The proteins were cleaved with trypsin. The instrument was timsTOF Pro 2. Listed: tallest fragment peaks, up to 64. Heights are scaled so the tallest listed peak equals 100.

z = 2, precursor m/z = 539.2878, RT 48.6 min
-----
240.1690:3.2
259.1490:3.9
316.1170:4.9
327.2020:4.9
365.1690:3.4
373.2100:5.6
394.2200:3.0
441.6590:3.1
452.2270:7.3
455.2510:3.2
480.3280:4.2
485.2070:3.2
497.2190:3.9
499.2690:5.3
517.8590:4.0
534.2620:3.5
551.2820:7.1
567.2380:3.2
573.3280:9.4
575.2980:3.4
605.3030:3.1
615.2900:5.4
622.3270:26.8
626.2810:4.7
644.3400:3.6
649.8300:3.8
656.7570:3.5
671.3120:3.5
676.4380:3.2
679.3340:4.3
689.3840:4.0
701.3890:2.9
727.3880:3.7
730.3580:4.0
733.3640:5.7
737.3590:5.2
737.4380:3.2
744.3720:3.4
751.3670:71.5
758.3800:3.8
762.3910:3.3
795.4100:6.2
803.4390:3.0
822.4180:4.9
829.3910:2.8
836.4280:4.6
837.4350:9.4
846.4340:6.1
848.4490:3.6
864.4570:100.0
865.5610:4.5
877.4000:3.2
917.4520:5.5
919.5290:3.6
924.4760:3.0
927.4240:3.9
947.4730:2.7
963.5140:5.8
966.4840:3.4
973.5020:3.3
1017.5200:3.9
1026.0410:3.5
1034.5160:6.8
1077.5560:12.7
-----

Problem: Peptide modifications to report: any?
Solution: Negative.

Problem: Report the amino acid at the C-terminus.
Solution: R = arginine.

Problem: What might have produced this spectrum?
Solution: NVIEAVYNR
Probability correct: 99%

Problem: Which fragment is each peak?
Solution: b3 327.2020, y3 452.2270, y4-NH3 534.2620, y5-NH3 605.3030, y5 622.3270, y6-H2O 733.3640, y6 751.3670, y7-H2O 846.4340, y7 864.4570, y8 963.5140

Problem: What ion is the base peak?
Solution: For m/z 864.4570, the assignment is y7: the last 7 residues (IEAVYNR), charge 1+.

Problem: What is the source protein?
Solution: Protein phosphatase 1A (PPM1A, P35813), residues 356 to 364.

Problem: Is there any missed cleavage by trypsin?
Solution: Zero missed sites.